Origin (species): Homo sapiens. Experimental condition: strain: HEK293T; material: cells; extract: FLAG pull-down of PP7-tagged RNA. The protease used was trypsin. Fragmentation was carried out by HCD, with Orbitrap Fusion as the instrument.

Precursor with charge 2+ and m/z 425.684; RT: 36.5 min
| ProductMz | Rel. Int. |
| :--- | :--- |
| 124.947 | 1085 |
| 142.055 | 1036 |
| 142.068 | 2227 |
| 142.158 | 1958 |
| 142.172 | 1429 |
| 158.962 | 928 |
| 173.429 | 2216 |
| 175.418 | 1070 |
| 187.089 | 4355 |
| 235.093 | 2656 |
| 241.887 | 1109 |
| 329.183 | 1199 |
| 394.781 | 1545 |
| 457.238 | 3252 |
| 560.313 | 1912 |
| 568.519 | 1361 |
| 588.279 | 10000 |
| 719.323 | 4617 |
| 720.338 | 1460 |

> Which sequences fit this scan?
{"MMMQSGR[Label:13C(6)15N(4)]": 0.99}

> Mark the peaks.
235.093 (a2); 329.183 (y3); 457.238 (y4); 588.279 (y5); 719.323 (y6)

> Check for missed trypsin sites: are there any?
No missed cleavages.

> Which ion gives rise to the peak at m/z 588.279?
The ion y5 accounts for m/z 588.279: the last 5 residues (MQSGR), charge 1+.